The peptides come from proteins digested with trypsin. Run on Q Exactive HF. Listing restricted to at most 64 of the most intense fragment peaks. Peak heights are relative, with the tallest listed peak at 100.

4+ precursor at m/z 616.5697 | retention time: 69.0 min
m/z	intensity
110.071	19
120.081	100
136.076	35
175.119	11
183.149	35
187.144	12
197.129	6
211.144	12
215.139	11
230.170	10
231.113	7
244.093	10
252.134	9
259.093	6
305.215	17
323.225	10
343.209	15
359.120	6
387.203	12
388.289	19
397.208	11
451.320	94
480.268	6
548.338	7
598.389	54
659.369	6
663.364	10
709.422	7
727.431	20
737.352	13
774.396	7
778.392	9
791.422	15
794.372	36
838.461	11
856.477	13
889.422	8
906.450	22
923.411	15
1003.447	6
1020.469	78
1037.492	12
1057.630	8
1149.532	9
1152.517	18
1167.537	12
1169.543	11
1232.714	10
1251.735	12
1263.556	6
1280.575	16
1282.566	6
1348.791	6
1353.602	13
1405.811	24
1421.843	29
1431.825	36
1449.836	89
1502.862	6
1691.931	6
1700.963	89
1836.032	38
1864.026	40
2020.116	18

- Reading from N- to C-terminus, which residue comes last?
  Lysine [K].

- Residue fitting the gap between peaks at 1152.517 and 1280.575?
  Gap 128.058: glutamine (Q), residue mass 128.059.

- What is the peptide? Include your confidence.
  MDQDK[+304.2071]DDQITLEEFK[+304.2071]
Confidence: very strong, 99%
Not ruled out: none in contention

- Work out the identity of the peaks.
  Imm-F 120.081
y1 451.320
b6-NH3 1020.469
y2 598.389
y3 727.431
b7 1152.517
intact tag 305.215
b8 1280.575
internal-DQDK[+304.2071] 791.422
y4 856.477
b6 1037.492
y4-H2O 838.461
internal-DK[+304.2071]D 663.364
internal-DK[+304.2071]DD 778.392
y3-H2O 709.422
b8-NH3 1263.556
internal-DQD 359.120

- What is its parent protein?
  Hippocalcin-like protein 4 (Hpcal4, P35332), residues 158 to 172.

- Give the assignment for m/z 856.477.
  It is y4 at m/z 856.477: the last 4 residues (EEFK), charge 1+.